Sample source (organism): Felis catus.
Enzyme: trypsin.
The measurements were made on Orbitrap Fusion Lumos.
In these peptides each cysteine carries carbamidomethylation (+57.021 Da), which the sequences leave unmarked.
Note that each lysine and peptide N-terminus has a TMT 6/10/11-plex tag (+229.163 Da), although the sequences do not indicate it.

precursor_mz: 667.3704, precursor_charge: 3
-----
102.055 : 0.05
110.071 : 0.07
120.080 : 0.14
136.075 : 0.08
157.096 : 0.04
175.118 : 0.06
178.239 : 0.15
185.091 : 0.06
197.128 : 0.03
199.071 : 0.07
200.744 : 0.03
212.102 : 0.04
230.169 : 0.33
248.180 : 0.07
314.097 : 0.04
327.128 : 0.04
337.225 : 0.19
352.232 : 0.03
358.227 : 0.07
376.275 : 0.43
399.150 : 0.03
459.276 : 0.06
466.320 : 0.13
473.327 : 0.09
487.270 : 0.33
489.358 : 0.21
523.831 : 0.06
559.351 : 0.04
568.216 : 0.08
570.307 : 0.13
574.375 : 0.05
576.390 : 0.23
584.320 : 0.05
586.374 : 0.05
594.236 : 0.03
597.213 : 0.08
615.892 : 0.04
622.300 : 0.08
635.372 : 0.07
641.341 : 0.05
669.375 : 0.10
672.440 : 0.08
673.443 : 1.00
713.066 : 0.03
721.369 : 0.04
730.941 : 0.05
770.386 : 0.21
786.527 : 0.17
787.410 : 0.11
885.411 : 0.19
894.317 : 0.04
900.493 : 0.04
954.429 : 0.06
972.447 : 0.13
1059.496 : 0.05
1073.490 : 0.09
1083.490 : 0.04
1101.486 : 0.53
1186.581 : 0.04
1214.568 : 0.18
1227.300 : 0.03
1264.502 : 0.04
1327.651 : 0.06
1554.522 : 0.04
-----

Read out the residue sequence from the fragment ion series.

The precursor m/z of 667.3704 at charge 3+ translates to a neutral mass of 1999.089 Da.

y series | from C-terminus | start H2O + H+ (19.018):
y1 376.275: +357.257 = K(+229.16)
y2 489.358: +113.083 = L/I
y3 576.390: +87.032 = S
y4 673.443: +97.053 = P
y5 786.527: +113.084 = L/I
From the end of the y ladder to the whole peptide (MH+): 1213.57 = a gap, left open

b series, read from the N-terminus, beginning at a proton (1.007):
b1 358.227: +357.220 = Q with the terminal +229.16
b2 487.270: +129.043 = E
b3 584.320: +97.050 = P
b4 641.341: +57.021 = G
b5 770.386: +129.045 = E
b6 885.411: +115.025 = maybe D
b7 972.447: +87.036 = S
b8 1101.486: +129.039 = E
b9 1214.568: +113.082 = L/I
b10 1327.651: +113.083 = L/I

Partial sequence: QEPGE{115.025}SELLPSLK. L = Leu or Ile.

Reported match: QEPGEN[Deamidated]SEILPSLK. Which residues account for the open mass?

115.025 = N[Deamidated] (calculated 115.027)
The whole peptide comes to 1999.088 Da, against 1999.089 measured.

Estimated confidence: 99%
Fragment annotation:
- 102.055: Imm-E
- 157.096: int PS-28
- 185.091: int PS
- 230.169: whole tag
- 337.225: y4^2+
- 358.227: b1
- 376.275: y1
- 399.150: int PGEN[Deamidated]
- 459.276: a2
- 487.270: b2
- 489.358: y2
- 576.390: y3
- 584.320: b3
- 641.341: b4
- 673.443: y4
- 770.386: b5
- 786.527: y5
- 885.411: b6
- 954.429: b7-18
- 972.447: b7
- 1073.490: a8
- 1101.486: b8
- 1186.581: a9
- 1214.568: b9
- 1327.651: b10